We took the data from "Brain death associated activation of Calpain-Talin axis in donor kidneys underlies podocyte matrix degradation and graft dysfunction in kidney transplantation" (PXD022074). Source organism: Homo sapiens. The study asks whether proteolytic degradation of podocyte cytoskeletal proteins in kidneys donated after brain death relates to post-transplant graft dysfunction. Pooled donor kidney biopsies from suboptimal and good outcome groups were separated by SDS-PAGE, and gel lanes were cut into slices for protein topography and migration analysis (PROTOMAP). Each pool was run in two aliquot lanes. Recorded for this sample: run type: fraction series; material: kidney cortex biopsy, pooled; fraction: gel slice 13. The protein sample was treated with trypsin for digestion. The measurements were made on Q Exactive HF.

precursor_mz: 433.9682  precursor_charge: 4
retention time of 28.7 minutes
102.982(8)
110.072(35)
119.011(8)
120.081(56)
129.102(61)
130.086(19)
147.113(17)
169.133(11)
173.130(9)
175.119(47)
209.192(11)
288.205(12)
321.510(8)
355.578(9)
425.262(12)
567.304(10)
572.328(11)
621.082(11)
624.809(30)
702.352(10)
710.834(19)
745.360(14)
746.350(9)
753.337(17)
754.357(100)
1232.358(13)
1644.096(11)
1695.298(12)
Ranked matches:
* KPSGDDRYNQFHIR - almost certain, 99%
Modified residues: none
Chemical formula: C75H113N25O23
Precursor mass error: -0.2 ppm
Intensity explained: 59%
Taxon: Homo sapiens
Marked peaks: 175.119 = y1, 288.205 = y2, 425.262 = y3, 572.328 = y4, 567.304 = y8²⁺, 624.809 = y9²⁺, 710.834 = y11²⁺, 754.357 = y12²⁺, 745.360 = y12-H2O²⁺, 110.072 = immonium H, 120.081 = immonium F